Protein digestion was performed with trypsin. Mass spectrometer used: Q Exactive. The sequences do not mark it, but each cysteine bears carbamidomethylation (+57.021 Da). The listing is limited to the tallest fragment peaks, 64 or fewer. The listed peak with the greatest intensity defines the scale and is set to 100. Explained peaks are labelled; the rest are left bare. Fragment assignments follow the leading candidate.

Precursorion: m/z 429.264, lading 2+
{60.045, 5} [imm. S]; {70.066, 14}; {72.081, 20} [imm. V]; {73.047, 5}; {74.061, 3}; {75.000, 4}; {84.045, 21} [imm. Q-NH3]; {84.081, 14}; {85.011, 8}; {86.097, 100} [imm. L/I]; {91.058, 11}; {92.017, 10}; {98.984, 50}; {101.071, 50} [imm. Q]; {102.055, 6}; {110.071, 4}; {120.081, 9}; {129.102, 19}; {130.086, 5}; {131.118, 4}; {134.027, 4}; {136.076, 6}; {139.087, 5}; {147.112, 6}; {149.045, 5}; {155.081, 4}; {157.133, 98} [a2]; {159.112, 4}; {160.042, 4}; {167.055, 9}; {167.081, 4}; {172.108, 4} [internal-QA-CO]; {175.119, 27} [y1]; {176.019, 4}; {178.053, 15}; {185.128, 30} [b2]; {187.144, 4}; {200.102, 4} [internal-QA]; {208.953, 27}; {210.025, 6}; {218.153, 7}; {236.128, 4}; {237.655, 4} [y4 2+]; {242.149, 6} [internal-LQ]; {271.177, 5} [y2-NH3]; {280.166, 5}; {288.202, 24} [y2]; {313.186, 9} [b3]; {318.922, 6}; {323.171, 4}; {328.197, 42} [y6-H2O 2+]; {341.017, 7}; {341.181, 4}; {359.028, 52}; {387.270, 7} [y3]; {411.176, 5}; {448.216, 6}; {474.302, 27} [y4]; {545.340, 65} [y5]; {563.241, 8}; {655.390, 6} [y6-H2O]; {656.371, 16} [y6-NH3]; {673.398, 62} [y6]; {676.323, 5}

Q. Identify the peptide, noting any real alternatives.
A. ALQASVLR
Estimated probability: 0.99
Runners-up: none close

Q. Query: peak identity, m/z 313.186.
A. Peak m/z 313.186 -> b3: the first 3 residues (ALQ), charge 1+.

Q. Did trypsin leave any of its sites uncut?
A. It has none.

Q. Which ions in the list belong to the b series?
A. b2 and b3.